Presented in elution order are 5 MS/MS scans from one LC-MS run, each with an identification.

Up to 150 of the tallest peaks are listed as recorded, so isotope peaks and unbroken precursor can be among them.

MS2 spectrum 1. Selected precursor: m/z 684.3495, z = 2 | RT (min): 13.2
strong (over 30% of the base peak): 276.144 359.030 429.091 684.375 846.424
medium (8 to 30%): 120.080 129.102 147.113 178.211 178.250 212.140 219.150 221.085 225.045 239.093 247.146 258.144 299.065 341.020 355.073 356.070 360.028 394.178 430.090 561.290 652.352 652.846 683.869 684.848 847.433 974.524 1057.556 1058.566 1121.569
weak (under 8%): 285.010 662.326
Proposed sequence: FVM[+15.9949]KPSLSADEK (confidence 90%)
Calculated mass: 1366.6803 Da
Cleavages seen: 5 of 11
Annotated peaks: 147.113 y1, 662.326 y6, 846.424 y8, 974.524 y9, 1121.569 y10, 561.290 y10^2, 247.146 b2, 394.178 b3, 129.102 y1-H2O, 258.144 y2-H2O, 1057.556 y10-CH4SO, 219.150 a2, 652.352 precursor-CH4SO^2, 120.080 Imm-F, 847.433 y8+i, 1058.566 y10-CH4SO+i

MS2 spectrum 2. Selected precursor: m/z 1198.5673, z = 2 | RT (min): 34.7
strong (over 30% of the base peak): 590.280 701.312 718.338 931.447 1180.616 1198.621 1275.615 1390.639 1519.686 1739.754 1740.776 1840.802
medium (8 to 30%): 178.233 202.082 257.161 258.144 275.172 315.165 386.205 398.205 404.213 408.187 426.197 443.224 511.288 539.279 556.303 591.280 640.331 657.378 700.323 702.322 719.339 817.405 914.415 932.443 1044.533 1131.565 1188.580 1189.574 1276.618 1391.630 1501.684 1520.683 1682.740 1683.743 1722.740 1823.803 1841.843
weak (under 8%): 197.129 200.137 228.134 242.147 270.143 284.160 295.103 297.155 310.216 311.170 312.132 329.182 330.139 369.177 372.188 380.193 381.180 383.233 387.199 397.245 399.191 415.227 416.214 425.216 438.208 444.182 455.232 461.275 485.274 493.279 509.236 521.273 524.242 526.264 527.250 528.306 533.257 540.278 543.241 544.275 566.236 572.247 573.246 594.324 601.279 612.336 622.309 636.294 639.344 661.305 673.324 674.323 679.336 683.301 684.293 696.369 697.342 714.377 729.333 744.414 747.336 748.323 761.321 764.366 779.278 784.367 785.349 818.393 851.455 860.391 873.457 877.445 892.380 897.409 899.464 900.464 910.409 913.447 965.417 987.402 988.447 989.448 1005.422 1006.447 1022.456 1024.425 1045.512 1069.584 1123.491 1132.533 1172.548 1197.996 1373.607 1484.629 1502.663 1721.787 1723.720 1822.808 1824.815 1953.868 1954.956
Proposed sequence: AGISNLTGYEDSGSVNIQGEEQK (confidence 99%)
Calculated mass: 2395.1139 Da
Cleavages seen: 17 of 22
Protein: Uncharacterized protein (I4F81_003392, A0ACC3BS32)
Protein positions: 87-109
Annotated peaks: 275.172 y2, 404.213 y3, 533.257 y4, 590.280 y5, 718.338 y6, 1044.533 y9, 1131.565 y10, 1188.580 y11, 1275.615 y12, 1390.639 y13, 1519.686 y14, 1682.740 y15, 1739.754 y16, 1840.802 y17, 1953.868 y18, 242.147 b3, 329.182 b4, 443.224 b5, 556.303 b6, 714.377 b8, 877.445 b9, 257.161 y2-H2O, 258.144 y2-NH3, 386.205 y3-H2O, 573.246 y5-NH3, 700.323 y6-H2O, 701.312 y6-NH3, 1373.607 y13-NH3, 1501.684 y14-H2O, 1502.663 y14-NH3, 1721.787 y16-H2O, 1722.740 y16-NH3, 1822.808 y17-H2O, 1823.803 y17-NH3, 311.170 b4-H2O, 425.216 b5-H2O, 426.197 b5-NH3, 539.279 b6-NH3, 639.344 b7-H2O, 640.331 b7-NH3, 696.369 b8-H2O, 697.342 b8-NH3, 415.227 a5, 200.137 internal NL-CO, 202.082 internal SN, 228.134 internal NL, 297.155 internal ISN-H2O, 315.165 internal ISN, 372.188 internal GISN, 416.214 internal SNLT, 540.278 b6-NH3+i, 591.280 y5+i, 719.339 y6+i, 1189.574 y11+i, 1276.618 y12+i, 1520.683 y14+i, 1683.743 y15+i, 1824.815 y17-NH3+i

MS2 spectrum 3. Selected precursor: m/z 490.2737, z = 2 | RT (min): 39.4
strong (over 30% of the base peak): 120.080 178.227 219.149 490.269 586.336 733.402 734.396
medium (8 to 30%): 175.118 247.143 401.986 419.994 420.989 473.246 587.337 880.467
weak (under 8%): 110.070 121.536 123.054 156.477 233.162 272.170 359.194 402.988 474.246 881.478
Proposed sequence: VFFLNSPR (confidence 99%)
Calculated mass: 978.5287 Da
Cleavages seen: 6 of 7
Annotated peaks: 175.118 y1, 272.170 y2, 473.246 y4, 586.336 y5, 733.402 y6, 880.467 y7, 247.143 b2, 219.149 a2, 490.269 precursor^2, 120.080 Imm-F, 474.246 y4+i, 587.337 y5+i, 881.478 y7+i

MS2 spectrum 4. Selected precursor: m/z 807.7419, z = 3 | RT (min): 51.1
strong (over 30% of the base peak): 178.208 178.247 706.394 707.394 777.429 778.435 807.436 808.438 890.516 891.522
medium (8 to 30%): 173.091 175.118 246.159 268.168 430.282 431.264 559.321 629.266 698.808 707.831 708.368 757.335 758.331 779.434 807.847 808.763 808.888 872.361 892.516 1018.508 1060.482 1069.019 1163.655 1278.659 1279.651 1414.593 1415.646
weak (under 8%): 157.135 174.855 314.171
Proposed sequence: ATLTDGAYHNVDSSVLAFEIAAR (confidence 90%)
Calculated mass: 2420.1972 Da
Cleavages seen: 10 of 22
Protein: Uncharacterized protein (I4F81_001976, A0ACC3BN31)
Protein positions: 647-669
Annotated peaks: 175.118 y1, 246.159 y2, 430.282 y4, 559.321 y5, 706.394 y6, 777.429 y7, 890.516 y8, 1163.655 y11, 1278.659 y12, 173.091 b2, 268.168 b3-H2O, 707.831 b14-H2O^2, 757.335 b15-H2O^2, 314.171 internal EIA, 431.264 internal VLAF, 707.394 y6+i, 778.435 y7+i, 779.434 y7+2i, 891.522 y8+i

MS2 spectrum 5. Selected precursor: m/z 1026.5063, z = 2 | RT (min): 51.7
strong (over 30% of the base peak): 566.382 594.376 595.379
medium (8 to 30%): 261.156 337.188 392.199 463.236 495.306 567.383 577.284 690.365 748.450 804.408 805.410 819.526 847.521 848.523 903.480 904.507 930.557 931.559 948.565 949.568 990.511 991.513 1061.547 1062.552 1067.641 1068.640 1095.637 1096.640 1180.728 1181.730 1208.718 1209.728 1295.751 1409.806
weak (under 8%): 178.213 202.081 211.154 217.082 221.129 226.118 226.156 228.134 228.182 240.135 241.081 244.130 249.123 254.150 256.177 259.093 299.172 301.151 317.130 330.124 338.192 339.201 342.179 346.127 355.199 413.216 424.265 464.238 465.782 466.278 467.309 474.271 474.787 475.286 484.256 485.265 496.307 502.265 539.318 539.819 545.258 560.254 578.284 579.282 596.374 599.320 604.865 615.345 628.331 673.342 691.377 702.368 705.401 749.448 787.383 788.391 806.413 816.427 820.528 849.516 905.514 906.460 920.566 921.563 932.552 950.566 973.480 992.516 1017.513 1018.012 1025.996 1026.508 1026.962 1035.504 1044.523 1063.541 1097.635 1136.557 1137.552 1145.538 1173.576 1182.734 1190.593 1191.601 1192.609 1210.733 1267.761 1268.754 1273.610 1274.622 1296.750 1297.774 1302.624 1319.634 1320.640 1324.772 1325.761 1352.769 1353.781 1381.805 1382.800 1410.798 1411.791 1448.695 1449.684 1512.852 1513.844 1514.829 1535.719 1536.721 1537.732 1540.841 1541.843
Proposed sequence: QLYFNLHTEMFPGGELR (confidence 90%)
Calculated mass: 2050.9935 Da
Cleavages seen: 5 of 16
Protein: Uncharacterized protein (I4F81_000505, A0ACC3BJH0)
Protein positions: 129-145
Annotated peaks: 474.271 y4, 906.460 y8, 1035.504 y9, 1136.557 y10, 1273.610 y11, 1017.513 b8, 1026.508 precursor^2, 1137.552 y10+i, 1274.622 y11+i

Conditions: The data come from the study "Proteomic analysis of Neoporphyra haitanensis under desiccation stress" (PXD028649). This one is from Pyropia haitanensis. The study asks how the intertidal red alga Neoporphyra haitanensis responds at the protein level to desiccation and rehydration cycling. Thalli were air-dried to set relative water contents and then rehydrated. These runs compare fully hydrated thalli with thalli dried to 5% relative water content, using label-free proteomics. Experimental condition: material: thalli; treatment: hydrated (control). The proteins underwent trypsin digestion. Mass spectrometer: Orbitrap Fusion Lumos. Fragmentation method: HCD.